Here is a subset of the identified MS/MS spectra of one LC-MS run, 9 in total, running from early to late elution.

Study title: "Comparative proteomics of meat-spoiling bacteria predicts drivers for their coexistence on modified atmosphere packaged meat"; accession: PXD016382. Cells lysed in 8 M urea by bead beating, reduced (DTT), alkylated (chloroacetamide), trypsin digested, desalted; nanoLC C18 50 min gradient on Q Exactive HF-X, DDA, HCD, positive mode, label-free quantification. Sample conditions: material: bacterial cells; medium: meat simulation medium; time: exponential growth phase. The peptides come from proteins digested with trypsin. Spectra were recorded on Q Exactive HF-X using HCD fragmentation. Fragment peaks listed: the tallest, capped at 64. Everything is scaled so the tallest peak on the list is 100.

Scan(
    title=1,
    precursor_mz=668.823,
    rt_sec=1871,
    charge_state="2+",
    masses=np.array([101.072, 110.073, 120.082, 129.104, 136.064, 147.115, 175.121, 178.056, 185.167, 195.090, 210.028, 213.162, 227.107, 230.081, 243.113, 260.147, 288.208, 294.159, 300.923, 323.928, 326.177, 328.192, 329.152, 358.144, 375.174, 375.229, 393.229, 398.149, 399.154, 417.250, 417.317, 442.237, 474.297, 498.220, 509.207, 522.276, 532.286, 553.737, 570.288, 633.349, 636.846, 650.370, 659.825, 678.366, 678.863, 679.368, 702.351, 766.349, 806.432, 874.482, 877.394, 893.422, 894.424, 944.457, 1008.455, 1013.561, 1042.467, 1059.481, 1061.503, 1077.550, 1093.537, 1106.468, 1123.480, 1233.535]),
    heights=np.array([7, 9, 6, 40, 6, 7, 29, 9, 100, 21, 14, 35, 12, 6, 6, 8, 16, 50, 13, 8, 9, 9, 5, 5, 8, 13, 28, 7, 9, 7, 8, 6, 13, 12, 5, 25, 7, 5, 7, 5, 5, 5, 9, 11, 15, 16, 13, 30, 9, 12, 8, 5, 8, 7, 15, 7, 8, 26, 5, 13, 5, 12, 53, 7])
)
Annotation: 175.121 [y1 +R]; 288.208 [y2 +L]; 417.250 [y3 +E]; 532.286 [y4 +D]; 766.349 [y6 +SM[Oxidation]]; 1008.455 [y8 +NQ]; 1123.480 [y9 +D]; 213.162 [b2 +IV]; 328.192 [b3 +D]; 442.237 [b4 +N]; 570.288 [b5 +Q]; 702.351 [y6-CH4SO]; 877.394 [y7-NH3]; 944.457 [y8-CH4SO]; 1059.481 [y9-CH4SO]; 1106.468 [y9-NH3]; 553.737 [y9-NH3++]; 185.167 [a2]; 329.152 [internal VDN]; 101.072 [Q immonium]
Shortlist: {"IVDNQSM[Oxidation]DELR selected as M+1": "confident, 99%"}
Chemical formula: C53H90N16O22S
Monoisotopic mass: 1334.6136 Da
Backbone bonds with an ion: 8 of 10
Protein: ABC transporter ATP-binding protein (KIJ07_03170, A0ABS7V396)
Position in protein: 209-219
Taxon: Leuconostoc gelidum

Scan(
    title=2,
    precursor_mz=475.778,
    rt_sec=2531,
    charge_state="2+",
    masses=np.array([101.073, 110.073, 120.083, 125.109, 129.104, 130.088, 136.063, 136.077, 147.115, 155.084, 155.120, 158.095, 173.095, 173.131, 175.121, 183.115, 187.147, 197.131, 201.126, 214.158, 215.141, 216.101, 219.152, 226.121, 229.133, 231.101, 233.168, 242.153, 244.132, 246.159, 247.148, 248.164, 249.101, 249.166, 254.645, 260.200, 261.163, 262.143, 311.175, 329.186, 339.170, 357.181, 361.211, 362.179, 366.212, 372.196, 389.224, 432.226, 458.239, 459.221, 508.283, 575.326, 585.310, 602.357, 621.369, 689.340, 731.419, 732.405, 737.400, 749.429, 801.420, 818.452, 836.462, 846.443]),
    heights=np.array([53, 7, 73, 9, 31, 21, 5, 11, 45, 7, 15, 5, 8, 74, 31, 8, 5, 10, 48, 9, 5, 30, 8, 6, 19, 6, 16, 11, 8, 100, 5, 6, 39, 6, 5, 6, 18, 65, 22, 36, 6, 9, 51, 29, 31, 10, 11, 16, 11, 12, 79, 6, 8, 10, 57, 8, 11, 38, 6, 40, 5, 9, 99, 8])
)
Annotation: 147.115 [y1 +K]; 262.143 [y2 +D]; 361.211 [y3 +V]; 508.283 [y4 +F]; 254.645 [y4++]; 621.369 [y5 +I]; 749.429 [y6 +Q]; 836.462 [y7 +S]; 201.126 [b2 +LS]; 329.186 [b3 +Q]; 129.104 [y1-H2O]; 130.088 [y1-NH3]; 244.132 [y2-H2O]; 731.419 [y6-H2O]; 732.405 [y6-NH3]; 366.212 [y6-H2O++]; 818.452 [y7-H2O]; 183.115 [b2-H2O]; 311.175 [b3-H2O]; 173.131 [a2]; 214.158 [internal QI-CO]; 216.101 [internal SQ]; 219.152 [internal FV-CO]; 233.168 [internal IF-CO]; 242.153 [internal QI]; 247.148 [internal FV]; 261.163 [internal IF]; 389.224 [internal QIF]; 101.073 [Q immonium]; 120.083 [F immonium]
Shortlist: {"LSQIFVDK selected as M+1": "confident, 99%"}
Chemical formula: C44H72N10O13
Monoisotopic mass: 948.5280 Da
Backbone bonds with an ion: 7 of 7
Protein: Galactokinase (galK, A0ABS7V2A1)
Position in protein: 8-15
Taxon: Leuconostoc gelidum

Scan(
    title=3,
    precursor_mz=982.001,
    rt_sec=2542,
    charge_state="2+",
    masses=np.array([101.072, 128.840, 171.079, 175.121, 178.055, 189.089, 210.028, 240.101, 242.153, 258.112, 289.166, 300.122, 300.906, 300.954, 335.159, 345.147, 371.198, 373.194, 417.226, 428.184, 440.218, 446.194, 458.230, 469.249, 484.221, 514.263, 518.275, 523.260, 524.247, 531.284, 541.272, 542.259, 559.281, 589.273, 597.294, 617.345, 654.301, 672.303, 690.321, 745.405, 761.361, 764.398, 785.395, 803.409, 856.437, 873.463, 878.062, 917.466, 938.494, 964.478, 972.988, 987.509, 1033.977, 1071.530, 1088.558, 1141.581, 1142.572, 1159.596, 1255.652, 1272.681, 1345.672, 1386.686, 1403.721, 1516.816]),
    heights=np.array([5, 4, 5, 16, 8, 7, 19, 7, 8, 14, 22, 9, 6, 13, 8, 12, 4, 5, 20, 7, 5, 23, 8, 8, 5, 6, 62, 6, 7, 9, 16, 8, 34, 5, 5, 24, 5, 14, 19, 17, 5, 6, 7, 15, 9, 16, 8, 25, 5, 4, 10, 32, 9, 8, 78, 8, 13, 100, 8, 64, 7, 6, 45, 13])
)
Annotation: 175.121 [y1 +R]; 289.166 [y2 +N]; 417.226 [y3 +Q]; 518.275 [y4 +T]; 617.345 [y5 +V]; 745.405 [y6 +Q]; 873.463 [y7 +Q]; 987.509 [y8 +N]; 1088.558 [y9 +T]; 1159.596 [y10 +A]; 1272.681 [y11 +L]; 1403.721 [y12 +M]; 1516.816 [y13 +L]; 189.089 [b2 +TS]; 446.194 [b4 +EQ]; 559.281 [b5 +L]; 690.321 [b6 +M]; 803.409 [b7 +L]; 1141.581 [y10-H2O]; 1142.572 [y10-NH3]; 1255.652 [y11-NH3]; 1386.686 [y12-NH3]; 171.079 [b2-H2O]; 300.122 [b3-H2O]; 428.184 [b4-H2O]; 541.272 [b5-H2O]; 785.395 [b7-H2O]; 856.437 [b8-H2O]; 1071.530 [b10-H2O]; 531.284 [a5]; 972.988 [prec-NH3++]; 240.101 [internal EQ-H2O]; 242.153 [internal QL]; 258.112 [internal EQ]; 345.147 [internal SEQ]; 371.198 [internal EQL]; 373.194 [internal QLM]; 458.230 [internal SEQL]; 101.072 [Q immonium]
Shortlist: {"TSEQLMLATNQQVTQNR selected as M+1": "confident, 99%"}
Chemical formula: C79H136N26O30S
Monoisotopic mass: 1960.9636 Da
Backbone bonds with an ion: 14 of 16
Protein: ATP-binding cassette domain-containing protein (KII88_00350, A0AB35FWN8)
Position in protein: 184-200
Taxon: Leuconostoc gelidum

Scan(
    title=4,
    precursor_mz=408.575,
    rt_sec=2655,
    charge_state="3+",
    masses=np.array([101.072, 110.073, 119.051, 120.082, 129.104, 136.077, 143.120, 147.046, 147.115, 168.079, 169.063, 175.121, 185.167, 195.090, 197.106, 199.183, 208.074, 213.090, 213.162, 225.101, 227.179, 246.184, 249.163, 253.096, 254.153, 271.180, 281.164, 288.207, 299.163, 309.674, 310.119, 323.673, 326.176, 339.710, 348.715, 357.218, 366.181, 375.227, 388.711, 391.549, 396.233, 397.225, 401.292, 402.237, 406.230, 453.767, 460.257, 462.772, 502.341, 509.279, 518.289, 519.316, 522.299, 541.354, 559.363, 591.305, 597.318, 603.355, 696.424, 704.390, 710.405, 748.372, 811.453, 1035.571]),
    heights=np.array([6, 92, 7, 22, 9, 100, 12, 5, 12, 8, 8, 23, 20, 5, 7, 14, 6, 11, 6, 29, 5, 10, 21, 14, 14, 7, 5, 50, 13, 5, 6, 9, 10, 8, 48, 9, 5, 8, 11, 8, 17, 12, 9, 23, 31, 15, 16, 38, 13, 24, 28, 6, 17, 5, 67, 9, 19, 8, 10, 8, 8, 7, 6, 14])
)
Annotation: 175.121 [y1 +R]; 288.207 [y2 +L]; 401.292 [y3 +L]; 502.341 [y4 +T]; 559.363 [y5 +G]; 696.424 [y6 +H]; 348.715 [y6++]; 811.453 [y7 +D]; 406.230 [y7++]; 462.772 [y8++ +L]; 519.316 [y9++ +I]; 541.354 [y5-H2O]; 339.710 [y6-H2O++]; 397.225 [y7-H2O++]; 453.767 [y8-H2O++]; 168.079 [b2-H2O]; 169.063 [b2-NH3]; 281.164 [b3-H2O]; 509.279 [b5-H2O]; 323.673 [b6-H2O++]; 101.072 [a1]; 271.180 [a3]; 402.237 [prec-H2O+++]; 195.090 [internal HG]; 199.183 [internal IL-CO]; 225.101 [internal DH-CO]; 227.179 [internal IL]; 253.096 [internal DH]; 310.119 [internal DHG]; 366.181 [internal LDH]; 110.073 [H immonium]
Shortlist: {"QGILDHGTLLR selected as M+1": "confident, 99%"}
Chemical formula: C53H91N17O16
Monoisotopic mass: 1221.6830 Da
Backbone bonds with an ion: 9 of 10
Protein: Glutamyl aminopeptidase (pepA, A0AB35G036)
Position in protein: 251-261
Taxon: Leuconostoc gelidum

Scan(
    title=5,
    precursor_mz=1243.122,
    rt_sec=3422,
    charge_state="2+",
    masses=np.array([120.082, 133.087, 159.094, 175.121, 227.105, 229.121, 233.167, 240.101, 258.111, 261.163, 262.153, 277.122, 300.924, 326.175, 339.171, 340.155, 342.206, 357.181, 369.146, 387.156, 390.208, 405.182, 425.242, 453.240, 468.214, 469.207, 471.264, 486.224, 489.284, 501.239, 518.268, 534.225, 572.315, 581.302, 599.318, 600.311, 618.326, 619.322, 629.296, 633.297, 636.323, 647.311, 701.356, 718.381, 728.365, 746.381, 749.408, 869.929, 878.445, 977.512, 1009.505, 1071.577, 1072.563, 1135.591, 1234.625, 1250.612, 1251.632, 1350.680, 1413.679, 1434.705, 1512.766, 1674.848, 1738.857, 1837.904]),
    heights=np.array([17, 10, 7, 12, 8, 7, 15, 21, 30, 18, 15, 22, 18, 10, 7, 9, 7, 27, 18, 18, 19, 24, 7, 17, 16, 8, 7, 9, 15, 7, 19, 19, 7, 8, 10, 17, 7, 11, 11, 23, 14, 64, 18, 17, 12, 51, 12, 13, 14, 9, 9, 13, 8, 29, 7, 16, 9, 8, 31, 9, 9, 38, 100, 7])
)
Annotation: 175.121 [y1 +R]; 262.153 [y2 +S]; 489.284 [y4 +NI]; 636.323 [y5 +M[Oxidation]]; 749.408 [y6 +I]; 878.445 [y7 +E]; 977.512 [y8 +V]; 1135.591 [y10 +GT]; 1250.612 [y11 +D]; 1413.679 [y12 +Y]; 1512.766 [y13 +V]; 1738.857 [y15 +PE]; 869.929 [y15++]; 1837.904 [y16 +V]; 261.163 [b2 +LF]; 390.208 [b3 +E]; 518.268 [b4 +Q]; 647.311 [b5 +E]; 746.381 [b6 +V]; 1234.625 [b10]; 1674.848 [y15-CH4SO]; 501.239 [b4-NH3]; 629.296 [b5-H2O]; 728.365 [b6-H2O]; 233.167 [a2]; 718.381 [a6]; 227.105 [internal PE]; 229.121 [internal EV]; 240.101 [internal EQ-H2O]; 258.111 [internal EQ]; 277.122 [internal FE]; 326.175 [internal EVP]; 339.171 [internal QEV-H2O]; 342.206 [internal VEI]; 357.181 [internal QEV]; 369.146 [internal EQE-H2O]; 387.156 [internal EQE]; 405.182 [internal FEQ]; 425.242 [internal VPEV]; 486.224 [internal EQEV]; 534.225 [internal FEQE]; 120.082 [F immonium]
Shortlist: {"LFEQEVPEVYDGTVEIM[Oxidation]NISR selected as M+1": "confident, 99%"}
Chemical formula: C109H170N26O38S
Monoisotopic mass: 2483.1890 Da
Backbone bonds with an ion: 16 of 20

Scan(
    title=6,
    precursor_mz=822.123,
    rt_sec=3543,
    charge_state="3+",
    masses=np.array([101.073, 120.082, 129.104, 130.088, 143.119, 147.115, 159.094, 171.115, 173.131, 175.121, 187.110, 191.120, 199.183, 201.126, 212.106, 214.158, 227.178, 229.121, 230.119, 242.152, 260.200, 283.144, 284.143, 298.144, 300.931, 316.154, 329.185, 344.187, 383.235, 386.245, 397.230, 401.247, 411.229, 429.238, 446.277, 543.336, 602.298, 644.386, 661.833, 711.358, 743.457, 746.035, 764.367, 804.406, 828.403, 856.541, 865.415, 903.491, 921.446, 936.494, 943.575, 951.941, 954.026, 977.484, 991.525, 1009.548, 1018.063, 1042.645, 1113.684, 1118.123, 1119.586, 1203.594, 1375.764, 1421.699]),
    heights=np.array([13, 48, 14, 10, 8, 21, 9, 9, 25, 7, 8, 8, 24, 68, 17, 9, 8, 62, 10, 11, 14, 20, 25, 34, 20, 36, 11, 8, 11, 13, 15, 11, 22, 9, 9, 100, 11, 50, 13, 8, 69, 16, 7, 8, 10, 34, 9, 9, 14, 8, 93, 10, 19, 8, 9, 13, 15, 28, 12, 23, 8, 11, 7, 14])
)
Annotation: 147.115 [y1 +K]; 260.200 [y2 +I]; 446.277 [y3 +W]; 543.336 [y4 +P]; 644.386 [y5 +T]; 743.457 [y6 +V]; 856.541 [y7 +L]; 943.575 [y8 +S]; 1042.645 [y9 +V]; 1113.684 [y10 +A]; 1375.764 [y12 +DF]; 903.491 [y16++]; 954.026 [y17++ +T]; 1018.063 [y18++ +Q]; 1118.123 [y20++ +SI]; 229.121 [b2 +VE]; 316.154 [b3 +S]; 429.238 [b4 +I]; 1203.594 [b11]; 602.298 [b11++]; 1421.699 [b13 +FA]; 711.358 [b13++]; 804.406 [b15++ +VS]; 129.104 [y1-H2O]; 130.088 [y1-NH3]; 1009.548 [y18-NH3++]; 298.144 [b3-H2O]; 411.229 [b4-H2O]; 201.126 [a2]; 401.247 [a4]; 143.119 [internal AV-CO]; 171.115 [internal AV]; 187.110 [internal VS]; 214.158 [internal IQ-CO]; 242.152 [internal IQ]; 284.143 [internal PW]; 329.185 [internal SIQ]; 397.230 [internal PWI]; 101.073 [Q immonium]; 120.082 [F immonium]; 159.094 [W immonium]
Shortlist: {"VESIQTSTNKDFAVSLVTPWIK selected as M+1": "confident, 99%"}
Chemical formula: C112H179N27O35
Monoisotopic mass: 2462.3057 Da
Backbone bonds with an ion: 17 of 21
Protein: DUF2892 domain-containing protein (C122C_0205, A0A9Q3XSP9)
Position in protein: 2-23
Taxon: Leuconostoc gasicomitatum

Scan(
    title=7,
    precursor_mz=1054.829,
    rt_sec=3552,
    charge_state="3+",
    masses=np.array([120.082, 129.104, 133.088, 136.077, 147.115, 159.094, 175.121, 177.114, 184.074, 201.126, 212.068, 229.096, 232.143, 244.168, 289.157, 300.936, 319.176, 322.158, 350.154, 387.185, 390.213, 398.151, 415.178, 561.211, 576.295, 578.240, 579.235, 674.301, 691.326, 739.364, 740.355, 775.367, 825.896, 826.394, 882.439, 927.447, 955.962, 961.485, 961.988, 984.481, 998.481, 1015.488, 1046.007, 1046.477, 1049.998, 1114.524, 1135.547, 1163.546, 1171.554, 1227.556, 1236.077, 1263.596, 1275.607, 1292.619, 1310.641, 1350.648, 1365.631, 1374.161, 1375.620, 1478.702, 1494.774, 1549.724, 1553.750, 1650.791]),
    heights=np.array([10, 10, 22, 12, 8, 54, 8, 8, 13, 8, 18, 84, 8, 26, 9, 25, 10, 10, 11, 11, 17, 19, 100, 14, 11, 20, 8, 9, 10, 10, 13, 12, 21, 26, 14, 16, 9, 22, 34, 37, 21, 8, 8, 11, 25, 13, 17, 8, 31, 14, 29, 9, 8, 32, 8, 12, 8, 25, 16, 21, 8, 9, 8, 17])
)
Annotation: 175.121 [y1 +R]; 232.143 [y2 +G]; 319.176 [y3 +S]; 390.213 [y4 +A]; 576.295 [y5 +W]; 739.364 [y6 +Y]; 826.394 [y7 +S]; 927.447 [y8 +T]; 998.481 [y9 +A]; 1135.547 [y10 +H]; 1263.596 [y11 +Q]; 1350.648 [y12 +S]; 1478.702 [y14 +GA]; 1549.724 [y15 +A]; 775.367 [y15++]; 1650.791 [y16 +T]; 825.896 [y16++]; 882.439 [y17++ +I]; 955.962 [y18++ +F]; 984.481 [y19++ +G]; 1049.998 [y20++ +M]; 1114.524 [y21++ +E]; 1171.554 [y22++ +N]; 1236.077 [y23++ +E]; 1292.619 [y24++ +L]; 1374.161 [y25++ +Y]; 229.096 [b2 +NN]; 415.178 [b3 +W]; 578.240 [b4 +Y]; 691.326 [b5 +L]; 1227.556 [y23-NH3++]; 1365.631 [y25-NH3++]; 212.068 [b2-NH3]; 398.151 [b3-NH3]; 561.211 [b4-NH3]; 674.301 [b5-NH3]; 387.185 [a3]; 322.158 [internal WY-CO]; 350.154 [internal WY]; 120.082 [F immonium]; 136.077 [Y immonium]; 159.094 [W immonium]
Shortlist: {"NNWYLENEMGFITAGASQHATSYWASGR selected as M+1": "confident, 99%"}
Chemical formula: C140H197N39O44S
Monoisotopic mass: 3160.4097 Da
Backbone bonds with an ion: 25 of 27

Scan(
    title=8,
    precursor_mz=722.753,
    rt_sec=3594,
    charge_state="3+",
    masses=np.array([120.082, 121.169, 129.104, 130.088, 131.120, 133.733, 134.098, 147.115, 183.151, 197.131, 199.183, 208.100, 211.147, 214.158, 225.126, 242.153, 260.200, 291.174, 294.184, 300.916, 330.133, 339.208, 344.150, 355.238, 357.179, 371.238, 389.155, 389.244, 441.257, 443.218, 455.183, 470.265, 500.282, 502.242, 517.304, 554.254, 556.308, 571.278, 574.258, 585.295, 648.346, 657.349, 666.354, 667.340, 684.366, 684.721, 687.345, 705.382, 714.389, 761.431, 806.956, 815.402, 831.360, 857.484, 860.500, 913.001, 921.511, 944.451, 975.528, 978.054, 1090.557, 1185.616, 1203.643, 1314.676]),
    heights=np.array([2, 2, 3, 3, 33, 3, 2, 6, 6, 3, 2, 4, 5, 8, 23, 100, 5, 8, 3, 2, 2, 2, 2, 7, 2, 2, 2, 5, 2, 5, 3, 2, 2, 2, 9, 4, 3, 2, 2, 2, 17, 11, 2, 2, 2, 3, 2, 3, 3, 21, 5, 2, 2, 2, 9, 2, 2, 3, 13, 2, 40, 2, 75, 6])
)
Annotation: 147.115 [y1 +K]; 294.184 [y2 +F]; 441.257 [y3 +F]; 806.956 [y13++]; 857.484 [y14++ +T]; 921.511 [y15++ +Q]; 978.054 [y16++ +I]; 684.721 [y17+++ +P]; 211.147 [b2 +IP]; 129.104 [y1-H2O]; 130.088 [y1-NH3]; 913.001 [y15-NH3++]; 183.151 [a2]; 120.082 [F immonium]
Shortlist: {"IPIQTPLEQLHQNVLFFK selected as M+1": "probable, 90%"}
Chemical formula: C103H161N25O26
Monoisotopic mass: 2164.2045 Da
Backbone bonds with an ion: 8 of 17
Protein: Uncharacterized protein (KII88_06330, A0AB35G0M2)
Position in protein: 3-20
Taxon: Leuconostoc gelidum

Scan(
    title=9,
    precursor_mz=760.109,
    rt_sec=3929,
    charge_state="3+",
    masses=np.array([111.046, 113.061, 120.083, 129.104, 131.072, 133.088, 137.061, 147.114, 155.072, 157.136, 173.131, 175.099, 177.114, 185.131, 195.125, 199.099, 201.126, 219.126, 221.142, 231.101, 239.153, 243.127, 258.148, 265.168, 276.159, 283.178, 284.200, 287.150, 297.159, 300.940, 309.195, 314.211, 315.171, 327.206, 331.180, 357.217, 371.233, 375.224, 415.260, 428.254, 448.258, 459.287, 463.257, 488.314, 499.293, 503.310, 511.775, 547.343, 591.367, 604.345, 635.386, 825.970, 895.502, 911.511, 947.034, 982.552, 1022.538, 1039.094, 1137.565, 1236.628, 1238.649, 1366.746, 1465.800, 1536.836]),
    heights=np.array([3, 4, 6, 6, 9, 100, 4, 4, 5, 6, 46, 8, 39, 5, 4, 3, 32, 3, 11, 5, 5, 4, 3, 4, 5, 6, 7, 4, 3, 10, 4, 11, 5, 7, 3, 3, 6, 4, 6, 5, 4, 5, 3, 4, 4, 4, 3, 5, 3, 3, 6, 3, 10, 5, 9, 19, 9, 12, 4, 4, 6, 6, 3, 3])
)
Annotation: 147.114 [y1 +K]; 276.159 [y2 +E]; 375.224 [y3 +V]; 488.314 [y4 +L]; 635.386 [y5 +F]; 895.502 [y7 +PY]; 448.258 [y7++]; 1238.649 [y10 +DDL]; 1366.746 [y11 +K]; 1465.800 [y12 +V]; 1536.836 [y13 +A]; 911.511 [y16++ +TAI]; 947.034 [y17++ +A]; 982.552 [y18++ +A]; 1039.094 [y19++ +I]; 201.126 [b2 +SL]; 314.211 [b3 +I]; 129.104 [y1-H2O]; 258.148 [y2-H2O]; 357.217 [y3-H2O]; 309.195 [y5-H2O++]; 173.131 [a2]; 284.200 [internal IAV]; 315.171 [internal AATA]; 120.083 [F immonium]
Shortlist: {"SLIAATAIAVKDDLPYFLVEK selected as M+1": "confident, 99%"}
Chemical formula: C107H173N23O31
Monoisotopic mass: 2276.2668 Da
Backbone bonds with an ion: 14 of 20